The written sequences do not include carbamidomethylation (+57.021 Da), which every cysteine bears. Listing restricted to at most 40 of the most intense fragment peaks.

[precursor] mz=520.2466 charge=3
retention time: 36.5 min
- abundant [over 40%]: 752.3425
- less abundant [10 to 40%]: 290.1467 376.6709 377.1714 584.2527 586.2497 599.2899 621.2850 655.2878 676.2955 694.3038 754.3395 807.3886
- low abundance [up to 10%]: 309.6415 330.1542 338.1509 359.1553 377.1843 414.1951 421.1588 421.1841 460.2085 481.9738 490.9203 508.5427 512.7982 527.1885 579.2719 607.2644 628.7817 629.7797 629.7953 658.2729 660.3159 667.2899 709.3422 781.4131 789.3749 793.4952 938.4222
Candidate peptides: {"KSEDFSLPAYMDR": 0.99}
Modified residues: none; Formula: C68H103N17O23S; Explained intensity: 57%; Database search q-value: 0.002; Observed mass: 1557.718 Da; Residues whose order the peaks leave open: K1-D4, D12-R13
Fragment matches: y2 (290.1467), y6^2 (376.6709), y3 (421.1841), b4 (460.2085), y4 (584.2527), b5 (607.2644), y5 (655.2878), b6-18 (676.2955), b6 (694.3038), y6 (752.3425), b7-18 (789.3749), b7 (807.3886)

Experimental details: The study's record names Homo sapiens and Sus scrofa domesticus. Protein digestion was performed with trypsin. Data acquired on Bruker Daltonics timsTOF series.